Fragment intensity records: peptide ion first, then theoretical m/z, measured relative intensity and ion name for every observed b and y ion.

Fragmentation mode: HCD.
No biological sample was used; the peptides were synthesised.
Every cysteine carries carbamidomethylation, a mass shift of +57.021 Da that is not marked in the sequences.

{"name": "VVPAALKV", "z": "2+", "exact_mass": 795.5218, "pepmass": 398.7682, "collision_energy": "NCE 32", "peakList": [[118.086, 14, "y1"], [199.144, 33, "b2"], [246.181, 46, "y2"], [299.700, 100, "y6^2+"], [349.234, 1, "y7^2+"], [359.265, 16, "y3"], [430.302, 29, "y4"], [501.340, 46, "y5"], [598.392, 56, "y6"], [697.461, 1, "y7"]]}

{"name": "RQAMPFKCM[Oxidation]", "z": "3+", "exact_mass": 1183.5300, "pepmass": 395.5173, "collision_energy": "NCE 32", "peakList": [[166.053, 25, "y1"], [285.167, 27, "b2"], [326.084, 23, "y2"], [349.654, 9, "y5^2+"], [356.204, 100, "b3"], [454.179, 19, "y3"], [487.245, 19, "b4"], [601.247, 18, "y4"], [698.300, 31, "y5"]]}

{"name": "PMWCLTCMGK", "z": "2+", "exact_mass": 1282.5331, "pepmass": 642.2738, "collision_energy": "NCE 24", "peakList": [[147.113, 10, "y1"], [204.134, 5, "y2"], [229.101, 49, "b2"], [415.180, 12, "b3"], [495.205, 5, "y4"], [528.227, 13, "y8^2+"], [575.211, 7, "b4"], [593.747, 6, "y9^2+"], [596.253, 20, "y5"], [709.337, 18, "y6"], [869.368, 46, "y7"], [1055.447, 100, "y8"], [1186.488, 23, "y9"]]}

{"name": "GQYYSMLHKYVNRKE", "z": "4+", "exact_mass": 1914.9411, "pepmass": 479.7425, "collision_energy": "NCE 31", "peakList": [[148.060, 28, "y1"], [186.087, 39, "b2"], [276.155, 3, "y2"], [396.228, 3, "y9^3+"], [432.257, 4, "y3"], [439.908, 5, "y10^3+"], [468.767, 7, "y7^2+"], [468.919, 17, "y11^3+"], [523.273, 15, "y12^3+"], [537.296, 19, "y8^2+"], [546.299, 7, "y4"], [577.628, 8, "y13^3+"], [593.838, 14, "y9^2+"], [645.368, 8, "y5"], [659.358, 18, "y10^2+"], [702.874, 100, "y11^2+"], [784.406, 36, "y12^2+"], [808.431, 18, "y6"], [936.526, 9, "y7"]]}